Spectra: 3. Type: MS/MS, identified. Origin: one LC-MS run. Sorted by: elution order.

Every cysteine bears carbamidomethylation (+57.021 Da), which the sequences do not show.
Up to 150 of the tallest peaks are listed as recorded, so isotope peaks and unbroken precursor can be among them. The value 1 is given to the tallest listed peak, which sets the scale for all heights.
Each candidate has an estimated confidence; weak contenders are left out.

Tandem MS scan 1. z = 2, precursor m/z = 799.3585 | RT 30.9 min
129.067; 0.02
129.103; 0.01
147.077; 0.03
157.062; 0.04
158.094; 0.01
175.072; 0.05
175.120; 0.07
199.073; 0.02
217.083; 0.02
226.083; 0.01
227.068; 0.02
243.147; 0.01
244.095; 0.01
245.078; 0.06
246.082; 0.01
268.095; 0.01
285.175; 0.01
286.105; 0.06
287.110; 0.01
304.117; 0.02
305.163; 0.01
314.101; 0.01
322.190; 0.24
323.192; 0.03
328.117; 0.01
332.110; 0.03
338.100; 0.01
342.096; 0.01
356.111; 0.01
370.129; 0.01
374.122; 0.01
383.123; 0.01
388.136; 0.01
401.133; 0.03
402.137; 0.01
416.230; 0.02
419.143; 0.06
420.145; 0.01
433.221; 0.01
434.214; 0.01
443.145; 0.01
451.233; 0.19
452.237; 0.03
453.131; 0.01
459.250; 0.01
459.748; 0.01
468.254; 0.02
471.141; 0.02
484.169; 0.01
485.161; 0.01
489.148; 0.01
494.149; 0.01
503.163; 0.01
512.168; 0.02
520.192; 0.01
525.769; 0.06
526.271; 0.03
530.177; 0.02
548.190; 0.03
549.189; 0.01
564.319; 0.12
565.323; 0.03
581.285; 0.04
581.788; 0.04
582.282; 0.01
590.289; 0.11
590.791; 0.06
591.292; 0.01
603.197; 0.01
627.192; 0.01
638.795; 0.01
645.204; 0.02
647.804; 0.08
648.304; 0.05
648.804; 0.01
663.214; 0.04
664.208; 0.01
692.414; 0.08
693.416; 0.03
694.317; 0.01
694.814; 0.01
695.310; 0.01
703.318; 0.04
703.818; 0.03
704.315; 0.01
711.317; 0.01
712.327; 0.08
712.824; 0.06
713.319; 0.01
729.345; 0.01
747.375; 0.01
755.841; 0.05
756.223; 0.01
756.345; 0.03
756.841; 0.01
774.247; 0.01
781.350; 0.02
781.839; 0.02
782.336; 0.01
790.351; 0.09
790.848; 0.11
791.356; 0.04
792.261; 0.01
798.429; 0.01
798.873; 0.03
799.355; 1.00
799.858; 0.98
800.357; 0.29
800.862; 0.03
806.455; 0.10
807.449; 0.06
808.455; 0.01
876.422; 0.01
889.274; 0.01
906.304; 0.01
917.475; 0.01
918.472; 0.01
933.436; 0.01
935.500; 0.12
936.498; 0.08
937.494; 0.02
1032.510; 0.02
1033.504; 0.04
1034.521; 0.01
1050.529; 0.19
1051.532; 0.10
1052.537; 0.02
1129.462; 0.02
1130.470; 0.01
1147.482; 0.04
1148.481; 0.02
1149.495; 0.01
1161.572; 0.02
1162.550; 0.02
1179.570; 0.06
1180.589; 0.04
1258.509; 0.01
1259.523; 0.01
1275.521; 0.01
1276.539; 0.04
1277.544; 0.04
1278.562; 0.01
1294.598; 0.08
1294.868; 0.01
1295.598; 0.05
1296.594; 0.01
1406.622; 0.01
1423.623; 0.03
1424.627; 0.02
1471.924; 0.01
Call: SSEDEN[Deamidated]ENKIEFR - 99%
Matched peaks: 799.355: parent++, 799.858: parent++ M+1, 800.357: parent++ M+2, 322.190: y2, 1050.529: y8, 451.233: y3, 564.319: y4, 935.500: y7, 790.848: parent-NH3++, 590.289: y9++, 1051.532: y8 M+1, 806.455: y6, 790.351: parent-H2O++, 936.498: y7 M+1, 647.804: y10++, 1294.598: y10, 712.327: y11++, 692.414: y5, 175.120: y1, 1179.570: y9, 419.143: b4, 525.769: y8++, 590.791: y9++ M+1, 245.078: internal-ED, 286.105: b3-H2O, 712.824: y11++ M+1, 175.072: b2, 648.304: y10++ M+1, 755.841: y12++, 1295.598: y10 M+1, 1147.482: b10, 791.356: parent-NH3++ M+1, 581.285: y9-H2O++, 703.318: y11-H2O++, 157.062: b2-H2O, 1033.504: y8-NH3, 581.788: y9-H2O++ M+1, 663.214: b6, 323.192: y2 M+1, 526.271: y8++ M+1, 452.237: y3 M+1, 147.077: a2, 756.345: y12++ M+1, 332.110: internal-SED, 401.133: b4-H2O, 548.190: b5, 703.818: y11-H2O++ M+1, 693.416: y5 M+1, 565.323: y4 M+1, 800.862: parent++ M+3, 468.254: y7++, 199.073: internal-SE-H2O, 227.068: internal-ED-H2O, 217.083: internal-SE, 937.494: y7 M+2, 1148.481: b10 M+1, 645.204: b6-H2O, 530.177: b5-H2O, 304.117: b3, 1032.510: y8-H2O, 1052.537: y8 M+2, 1161.572: y9-H2O, 1162.550: y9-NH3, 1406.622: y11-NH3, 1258.509: b11-H2O, 648.804: y10++ M+2, 489.148: internal-EDEN[Deamidated], 374.122: internal-EDE, 792.261: b7, 356.111: internal-EDE-H2O, 305.163: y2-NH3, 459.250: y7-H2O++, 591.292: y9++ M+2, 314.101: internal-SED-H2O, 918.472: y7-NH3, 756.841: y12++ M+2, 459.748: y7-H2O++ M+1, 704.315: y11-H2O++ M+2, 420.145: b4 M+1, 774.247: b7-H2O, 889.274: b8-NH3, 638.795: y10-H2O++, 158.094: y1-NH3, 906.304: b8, 549.189: b5 M+1, 1296.594: y10 M+2, 246.082: internal-ED M+1, 520.192: a5, 402.137: b4-H2O M+1, 713.319: y11++ M+2, 433.221: y3-H2O, 1259.523: b11-H2O M+1, 243.147: internal-NK, 226.083: internal-EN-H2O, 244.095: internal-EN, 287.110: b3-H2O M+1

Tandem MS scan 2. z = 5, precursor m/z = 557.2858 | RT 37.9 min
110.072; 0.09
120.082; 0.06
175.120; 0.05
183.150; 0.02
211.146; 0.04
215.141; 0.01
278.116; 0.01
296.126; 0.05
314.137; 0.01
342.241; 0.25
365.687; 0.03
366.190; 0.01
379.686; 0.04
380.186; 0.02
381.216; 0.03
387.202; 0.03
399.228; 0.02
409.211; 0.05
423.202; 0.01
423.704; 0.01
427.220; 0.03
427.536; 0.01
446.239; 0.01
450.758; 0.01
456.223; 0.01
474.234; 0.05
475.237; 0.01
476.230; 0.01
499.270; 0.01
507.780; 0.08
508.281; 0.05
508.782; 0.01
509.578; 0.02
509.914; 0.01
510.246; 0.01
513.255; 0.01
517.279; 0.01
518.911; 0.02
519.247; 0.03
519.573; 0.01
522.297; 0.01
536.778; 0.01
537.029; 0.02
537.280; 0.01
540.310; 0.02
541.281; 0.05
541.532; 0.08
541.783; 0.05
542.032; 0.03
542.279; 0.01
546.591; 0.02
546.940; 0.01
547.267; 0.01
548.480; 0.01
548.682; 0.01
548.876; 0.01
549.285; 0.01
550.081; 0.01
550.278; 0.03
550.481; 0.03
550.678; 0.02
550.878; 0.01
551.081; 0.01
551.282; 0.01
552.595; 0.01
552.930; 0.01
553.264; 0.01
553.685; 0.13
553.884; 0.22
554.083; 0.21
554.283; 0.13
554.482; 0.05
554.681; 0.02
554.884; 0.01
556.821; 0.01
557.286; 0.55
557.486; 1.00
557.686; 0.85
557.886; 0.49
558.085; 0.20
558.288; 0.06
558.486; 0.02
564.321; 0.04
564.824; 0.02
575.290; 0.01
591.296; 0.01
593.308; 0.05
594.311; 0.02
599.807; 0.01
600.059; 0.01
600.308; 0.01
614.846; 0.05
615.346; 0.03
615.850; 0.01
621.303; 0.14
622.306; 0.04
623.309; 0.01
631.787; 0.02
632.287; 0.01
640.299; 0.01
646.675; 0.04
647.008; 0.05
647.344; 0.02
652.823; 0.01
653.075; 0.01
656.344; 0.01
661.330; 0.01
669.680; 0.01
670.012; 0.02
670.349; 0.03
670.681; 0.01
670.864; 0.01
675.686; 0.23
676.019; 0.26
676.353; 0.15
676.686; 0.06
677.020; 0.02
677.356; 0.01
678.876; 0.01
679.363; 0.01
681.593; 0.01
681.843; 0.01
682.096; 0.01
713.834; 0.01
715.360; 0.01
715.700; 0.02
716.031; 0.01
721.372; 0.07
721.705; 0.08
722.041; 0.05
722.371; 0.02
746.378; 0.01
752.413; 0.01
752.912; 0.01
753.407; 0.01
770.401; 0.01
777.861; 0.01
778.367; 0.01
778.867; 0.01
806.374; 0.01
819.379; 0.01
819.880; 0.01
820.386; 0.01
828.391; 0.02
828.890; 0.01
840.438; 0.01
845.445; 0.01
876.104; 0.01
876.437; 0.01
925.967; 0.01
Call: RTESFHSYRDFQTINLNRNVER - 99%
Matched peaks: 557.486: parent^5 M+1, 557.686: parent^5 M+2, 557.286: parent^5, 557.886: parent^5 M+3, 676.019: y16+++ M+1, 675.686: y16+++, 553.884: parent-NH3^5, 554.083: parent-NH3^5 M+1, 676.353: y16+++ M+2, 621.303: b5, 554.283: parent-NH3^5 M+2, 553.685: parent-H2O^5, 110.072: imm(H), 721.705: y17+++ M+1, 507.780: y8++, 721.372: y17+++, 676.686: y16+++ M+3, 120.082: imm(F), 722.041: y17+++ M+2, 554.482: parent-NH3^5 M+3, 593.308: a5, 474.234: b4, 614.846: y10++, 508.281: y8++ M+1, 647.008: y15+++ M+1, 175.120: y1, 622.306: b5 M+1, 379.686: b6++, 646.675: y15+++, 564.321: y9++, 615.346: y10++ M+1, 387.202: b3, 519.247: b12+++ M+1, 647.344: y15+++ M+2, 564.824: y9++ M+1, 518.911: b12+++, 722.371: y17+++ M+3, 631.787: b10-NH3++, 594.311: a5 M+1, 380.186: b6++ M+1, 828.391: b13++, 752.413: y12++, 828.890: b13++ M+1, 819.880: b13-H2O++ M+1, 623.309: b5 M+2, 777.861: b12++, 819.379: b13-H2O++, 552.595: b13+++, 632.287: b10-NH3++ M+1, 552.930: b13+++ M+1, 456.223: b4-H2O, 508.782: y8++ M+2, 553.264: b13+++ M+2, 640.299: b10++, 752.912: y12++ M+1, 770.401: y18+++, 778.367: b12++ M+1, 517.279: y4, 615.850: y10++ M+2, 423.202: b7++, 713.834: b11++, 475.237: b4 M+1, 499.270: y4-H2O, 450.758: y7++, 547.267: internal-RDFQ, 778.867: b12++ M+2, 678.876: y11++, 753.407: y12++ M+2, 423.704: b7++ M+1, 446.239: a4, 876.104: y21+++, 476.230: b11+++, 820.386: b13-H2O++ M+2, 215.141: internal-TI, 876.437: y21+++ M+1

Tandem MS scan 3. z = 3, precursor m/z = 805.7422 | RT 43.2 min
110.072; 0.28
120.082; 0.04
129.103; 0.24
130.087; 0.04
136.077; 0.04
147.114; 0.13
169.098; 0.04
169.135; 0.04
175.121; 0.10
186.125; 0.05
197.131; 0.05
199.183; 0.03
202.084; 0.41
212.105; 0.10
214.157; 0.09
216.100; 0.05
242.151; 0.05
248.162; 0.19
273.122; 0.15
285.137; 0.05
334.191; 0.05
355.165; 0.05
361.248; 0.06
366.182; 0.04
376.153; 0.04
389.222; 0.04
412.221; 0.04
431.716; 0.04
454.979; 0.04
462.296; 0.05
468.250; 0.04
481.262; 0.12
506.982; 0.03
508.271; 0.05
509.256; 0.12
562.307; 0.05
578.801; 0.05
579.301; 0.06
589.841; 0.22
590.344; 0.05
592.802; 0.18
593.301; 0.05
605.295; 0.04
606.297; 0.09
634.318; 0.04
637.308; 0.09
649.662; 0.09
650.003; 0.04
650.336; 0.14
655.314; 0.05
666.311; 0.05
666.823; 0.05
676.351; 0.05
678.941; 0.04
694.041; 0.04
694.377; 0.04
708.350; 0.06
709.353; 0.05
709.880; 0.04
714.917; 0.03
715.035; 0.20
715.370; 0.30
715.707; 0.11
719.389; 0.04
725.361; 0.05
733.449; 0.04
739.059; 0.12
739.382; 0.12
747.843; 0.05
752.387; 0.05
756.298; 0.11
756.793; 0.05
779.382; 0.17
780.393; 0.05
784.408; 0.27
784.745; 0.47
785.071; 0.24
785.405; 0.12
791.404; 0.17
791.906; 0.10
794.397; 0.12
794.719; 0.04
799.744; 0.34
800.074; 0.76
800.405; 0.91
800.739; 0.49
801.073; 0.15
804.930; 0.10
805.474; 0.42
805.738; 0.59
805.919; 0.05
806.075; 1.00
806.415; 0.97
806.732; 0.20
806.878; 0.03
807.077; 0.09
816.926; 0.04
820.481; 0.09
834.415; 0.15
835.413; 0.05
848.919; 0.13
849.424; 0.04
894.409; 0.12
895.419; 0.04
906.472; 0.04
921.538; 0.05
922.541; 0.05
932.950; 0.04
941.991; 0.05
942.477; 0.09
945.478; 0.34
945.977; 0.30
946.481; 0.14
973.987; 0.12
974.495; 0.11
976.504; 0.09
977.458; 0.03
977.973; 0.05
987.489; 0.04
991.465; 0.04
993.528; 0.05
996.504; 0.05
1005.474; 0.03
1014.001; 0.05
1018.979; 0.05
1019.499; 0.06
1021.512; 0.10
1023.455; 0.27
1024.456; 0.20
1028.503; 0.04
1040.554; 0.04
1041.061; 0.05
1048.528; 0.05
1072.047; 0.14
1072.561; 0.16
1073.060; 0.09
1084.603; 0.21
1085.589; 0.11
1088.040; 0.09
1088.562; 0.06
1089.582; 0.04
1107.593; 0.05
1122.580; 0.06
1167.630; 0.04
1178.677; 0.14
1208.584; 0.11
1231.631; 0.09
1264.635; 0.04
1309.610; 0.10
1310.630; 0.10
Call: SNAPVHIDVGGHM[Oxidation]YTSSLATLTK - 99%
Matched peaks: 806.075: parent+++ M+1, 806.415: a8, 800.405: parent-NH3+++ M+1, 800.074: parent-NH3+++, 805.738: parent+++, 800.739: parent-NH3+++ M+2, 784.745: parent-CH4SO+++ M+1, 202.084: b2, 799.744: parent-H2O+++, 715.370: y20+++ M+1, 110.072: imm(H), 784.408: parent-CH4SO+++, 129.103: y1-H2O, 1084.603: y10, 715.035: y20+++, 248.162: y2, 592.802: b12++, 791.404: y15++, 834.415: b8, 801.073: parent-NH3+++ M+3, 273.122: b3, 1072.047: y20++, 848.919: y16++, 147.114: y1, 973.987: y18++, 974.495: y18++ M+1, 715.707: y20+++ M+2, 791.906: y15++ M+1, 820.481: y8, 606.297: b6, 1231.631: y11, 361.248: y3, 1107.593: y21++, 1018.979: b20-H2O++, 941.991: y18-CH4SO++, 334.191: internal-PVH, 921.538: y9, 462.296: y4, 666.311: b13++, 593.301: b12++ M+1, 747.843: b14++, 922.541: y9 M+1, 835.413: b8 M+1, 136.077: imm(Y), 1167.630: y11-CH4SO, 130.087: y1-NH3, 849.424: y16++ M+1, 366.182: internal-HID, 719.389: b7, 733.449: y7, 932.950: b18-H2O++, 977.458: b19++

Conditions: This one is from Homo sapiens. The proteins had been digested by trypsin. Ion dissociation was performed by HCD.